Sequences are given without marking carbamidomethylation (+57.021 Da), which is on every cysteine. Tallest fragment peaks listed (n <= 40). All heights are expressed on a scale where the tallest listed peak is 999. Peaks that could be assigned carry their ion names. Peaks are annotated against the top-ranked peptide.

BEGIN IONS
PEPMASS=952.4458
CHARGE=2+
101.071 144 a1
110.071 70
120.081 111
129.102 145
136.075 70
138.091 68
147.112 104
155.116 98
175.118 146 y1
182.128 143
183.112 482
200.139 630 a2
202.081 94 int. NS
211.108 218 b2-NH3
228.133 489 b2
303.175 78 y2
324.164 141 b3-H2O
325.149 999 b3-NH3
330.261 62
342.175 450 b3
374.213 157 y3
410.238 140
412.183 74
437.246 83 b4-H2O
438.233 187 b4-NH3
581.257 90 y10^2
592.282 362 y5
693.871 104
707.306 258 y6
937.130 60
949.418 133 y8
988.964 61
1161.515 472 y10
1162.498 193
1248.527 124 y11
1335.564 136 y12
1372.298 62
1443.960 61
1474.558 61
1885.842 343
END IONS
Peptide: QVNLNSSPDEIDSMAQR
Confidence: confident, 99%
Alternatives: none in contention
Error: +1.5 ppm; Bonds covered: 11 of 16; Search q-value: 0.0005; Order not fixed by the main ion series: Q1-V2, L4-N5, P8-D9, E10-I11, S13-M14

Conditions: Peptides were generated by digestion with trypsin. Source instrument: Q Exactive. The peak lists were processed by MaxQuant, which moves fragments of known charge to their 1+ m/z.